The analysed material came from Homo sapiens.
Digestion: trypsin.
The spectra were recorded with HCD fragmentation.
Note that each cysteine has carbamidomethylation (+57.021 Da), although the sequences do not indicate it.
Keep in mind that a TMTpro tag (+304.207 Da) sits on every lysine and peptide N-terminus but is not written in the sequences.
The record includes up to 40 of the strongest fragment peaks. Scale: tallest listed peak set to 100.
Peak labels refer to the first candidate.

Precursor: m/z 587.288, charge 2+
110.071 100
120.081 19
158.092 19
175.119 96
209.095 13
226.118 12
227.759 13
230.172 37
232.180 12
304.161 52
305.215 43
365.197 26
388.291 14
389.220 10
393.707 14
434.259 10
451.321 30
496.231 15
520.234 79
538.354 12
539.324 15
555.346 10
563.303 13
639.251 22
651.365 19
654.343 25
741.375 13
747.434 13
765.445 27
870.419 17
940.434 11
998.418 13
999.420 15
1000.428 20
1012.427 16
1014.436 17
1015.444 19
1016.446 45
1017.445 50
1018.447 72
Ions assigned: y(1) = 175.119, y(2) = 304.161, y(4) = 520.234, b(3) = 654.343, b(4) = 741.375, b(5) = 870.419, y(1)-NH3 = 158.092, F immonium = 120.081, tag ion = 305.215
Best match: FSDSEER 0.98
PTMs: only the fixed ones; Molecular formula: C43[13C]7H77N11[15N]2O19; Calculated mass: 1172.5634 Da; Explained intensity: 34%; Bonds covered: 4 of 6; Source protein: NEDD4-binding protein 1 (N4BP1, O75113); Location: 287-293; Species: Homo sapiens; Measured neutral mass: 1172.561 Da